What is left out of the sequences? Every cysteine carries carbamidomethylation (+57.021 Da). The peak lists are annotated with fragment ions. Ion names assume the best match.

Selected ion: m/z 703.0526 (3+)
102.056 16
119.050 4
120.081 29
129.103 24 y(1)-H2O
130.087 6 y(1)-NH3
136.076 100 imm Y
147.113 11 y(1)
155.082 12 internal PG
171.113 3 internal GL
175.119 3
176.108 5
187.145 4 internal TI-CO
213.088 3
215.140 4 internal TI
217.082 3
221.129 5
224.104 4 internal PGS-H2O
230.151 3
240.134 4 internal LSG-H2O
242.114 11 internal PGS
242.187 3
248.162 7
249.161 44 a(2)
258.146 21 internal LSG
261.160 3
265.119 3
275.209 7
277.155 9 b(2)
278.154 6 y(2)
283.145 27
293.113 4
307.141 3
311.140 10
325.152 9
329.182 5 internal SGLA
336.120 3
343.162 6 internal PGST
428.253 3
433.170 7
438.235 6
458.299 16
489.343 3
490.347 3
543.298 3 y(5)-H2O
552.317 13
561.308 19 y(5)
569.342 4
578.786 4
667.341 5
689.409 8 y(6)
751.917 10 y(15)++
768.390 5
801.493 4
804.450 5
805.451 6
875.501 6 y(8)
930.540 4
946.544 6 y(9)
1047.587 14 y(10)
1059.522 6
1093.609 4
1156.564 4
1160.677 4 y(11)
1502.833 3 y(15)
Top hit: YLSGLAPGSTITASVKPSVMK (prob. 0.99)
Modified residues: none; Theoretical neutral mass: 2106.1395 Da; Precursor mass error: -1.7 ppm; Share of listed intensity explained: 58%; Backbone bonds with an ion: 10 of 20

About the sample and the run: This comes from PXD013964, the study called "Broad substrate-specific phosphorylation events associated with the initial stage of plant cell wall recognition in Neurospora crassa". The sample originates from Neurospora crassa. Experimental condition: strain: FGSC 2489; genotype: wild type; medium: Vogel's salts, pre-grown on 2% sucrose; treatment: D-xylose; dose: 2 mM; time: 2 minute. The enzyme used for digestion was trypsin. The spectra were recorded on Q Exactive.